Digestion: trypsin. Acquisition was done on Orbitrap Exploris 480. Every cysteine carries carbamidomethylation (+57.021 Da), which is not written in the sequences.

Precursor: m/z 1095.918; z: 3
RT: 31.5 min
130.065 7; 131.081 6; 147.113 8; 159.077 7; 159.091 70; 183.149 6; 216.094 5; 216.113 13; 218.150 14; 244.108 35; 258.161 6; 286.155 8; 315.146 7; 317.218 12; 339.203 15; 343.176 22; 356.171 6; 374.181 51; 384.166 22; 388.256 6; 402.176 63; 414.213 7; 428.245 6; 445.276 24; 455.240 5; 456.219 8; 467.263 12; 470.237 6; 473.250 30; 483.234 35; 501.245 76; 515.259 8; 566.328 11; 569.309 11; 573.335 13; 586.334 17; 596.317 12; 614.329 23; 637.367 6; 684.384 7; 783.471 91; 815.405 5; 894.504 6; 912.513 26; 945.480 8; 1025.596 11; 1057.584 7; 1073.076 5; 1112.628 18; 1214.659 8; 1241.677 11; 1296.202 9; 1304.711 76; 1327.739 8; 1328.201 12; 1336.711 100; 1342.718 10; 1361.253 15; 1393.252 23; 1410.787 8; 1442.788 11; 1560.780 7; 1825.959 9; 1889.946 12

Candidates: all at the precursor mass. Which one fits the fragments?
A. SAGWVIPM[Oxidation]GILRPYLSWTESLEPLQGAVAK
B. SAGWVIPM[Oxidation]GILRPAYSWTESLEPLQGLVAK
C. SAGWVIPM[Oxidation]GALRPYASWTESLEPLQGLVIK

A.

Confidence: 0.99
Matched peaks:
ion	m/z
a2	131.081
y1	147.113
b2	159.077
imm W	159.091
internal GW-CO	216.113
y2	218.150
internal GW	244.108
internal WV-CO	258.161
internal WV	286.155
internal AGW	315.146
y3	317.218
internal PLQ	339.203
internal GWV	343.176
a4	374.181
b4-H2O	384.166
y4	388.256
b4	402.176
internal AGWV	414.213
y5	445.276
internal PLQGA	467.263
a5	473.250
b5-H2O	483.234
b5	501.245
internal PLQGAV	566.328
y6	573.335
a6	586.334
b6-H2O	596.317
b6	614.329
internal PM[Oxidation]GILR	684.384
y8	783.471
y9-H2O	894.504
y9	912.513
y10	1025.596
y19++	1073.076
y11	1112.628
y22++	1214.659
y12	1241.677
y24-CH4SO++	1304.711
y24-NH3++	1328.201
y24++	1336.711
y13	1342.718
y25-CH4SO++	1361.253
y25++	1393.252
y26-CH4SO++	1410.787
y26++	1442.788